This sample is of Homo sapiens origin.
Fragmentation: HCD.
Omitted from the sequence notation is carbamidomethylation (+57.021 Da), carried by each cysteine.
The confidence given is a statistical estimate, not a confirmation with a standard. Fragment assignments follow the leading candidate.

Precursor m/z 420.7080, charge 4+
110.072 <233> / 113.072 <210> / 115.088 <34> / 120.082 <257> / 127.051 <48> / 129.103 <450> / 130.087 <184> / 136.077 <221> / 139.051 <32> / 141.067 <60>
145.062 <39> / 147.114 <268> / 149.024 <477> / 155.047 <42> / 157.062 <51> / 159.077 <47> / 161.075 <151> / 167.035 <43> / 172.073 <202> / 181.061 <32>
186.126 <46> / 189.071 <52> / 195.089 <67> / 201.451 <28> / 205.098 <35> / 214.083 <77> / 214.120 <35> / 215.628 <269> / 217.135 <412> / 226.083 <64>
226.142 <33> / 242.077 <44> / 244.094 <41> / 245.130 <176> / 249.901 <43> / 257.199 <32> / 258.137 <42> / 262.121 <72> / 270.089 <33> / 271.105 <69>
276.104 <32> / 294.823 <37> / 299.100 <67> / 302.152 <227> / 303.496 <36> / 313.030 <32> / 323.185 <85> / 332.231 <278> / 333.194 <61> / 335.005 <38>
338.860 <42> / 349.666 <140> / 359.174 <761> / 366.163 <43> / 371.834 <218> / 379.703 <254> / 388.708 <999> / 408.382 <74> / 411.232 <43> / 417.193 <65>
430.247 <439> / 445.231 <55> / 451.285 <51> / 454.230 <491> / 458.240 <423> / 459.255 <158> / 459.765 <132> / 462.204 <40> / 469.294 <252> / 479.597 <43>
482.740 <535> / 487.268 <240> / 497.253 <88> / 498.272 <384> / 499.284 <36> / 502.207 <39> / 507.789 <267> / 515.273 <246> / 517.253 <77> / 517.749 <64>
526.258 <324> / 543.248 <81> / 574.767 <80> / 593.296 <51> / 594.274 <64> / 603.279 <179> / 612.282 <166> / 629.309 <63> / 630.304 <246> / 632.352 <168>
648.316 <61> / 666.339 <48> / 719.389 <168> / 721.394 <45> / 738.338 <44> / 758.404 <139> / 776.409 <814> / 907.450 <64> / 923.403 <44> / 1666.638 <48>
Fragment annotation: y1 +K at 147.114, y3 +GK at 332.231, y4 +H at 469.294, y5 +Y at 632.352, y6 +S at 719.389, y7 +G at 776.409, y7++ at 388.708, y8 +M at 907.450, y8++ at 454.230, y9++ +G at 482.740, y10++ +S at 526.258, b2 +PF at 245.130, b3 +G at 302.152, b4 +G at 359.174, b5 +V at 458.240, b7 +GN at 629.309, y1-H2O at 129.103, y1-NH3 at 130.087, y2-H2O at 257.199, y7-H2O at 758.404, y7-H2O++ at 379.703, y10-H2O++ at 517.253, y10-NH3++ at 517.749, y11-NH3++ at 574.767, y12-NH3++ at 603.279, b6-H2O at 497.253, b7-NH3 at 612.282, a2 at 217.135, a5 at 430.247, int. SG-H2O at 127.051, int. SG at 145.062, int. GM-CO at 161.075, int. GN at 172.073, int. GK at 186.126, int. GM at 189.071, int. HG at 195.089, int. FG at 205.098, int. GGV at 214.120, int. FGG at 262.121, int. SGM at 276.104, int. HGK at 323.185, imm H at 110.072, imm F at 120.082, imm Y at 136.077
Best match: PFGGVGNSGMGSYHGKK [99%]
Molecular formula: C73H110N22O22S | Theoretical neutral mass: 1678.7886 Da | Precursor error: +8.5 ppm | Intensity explained: 67% | From protein: Aldehyde dehydrogenase, dimeric NADP-preferring (ALDH3A1, P30838) | Protein positions: 401-417 | Order not fixed by the main ion series: P1-F2, G6-N7, G15-K16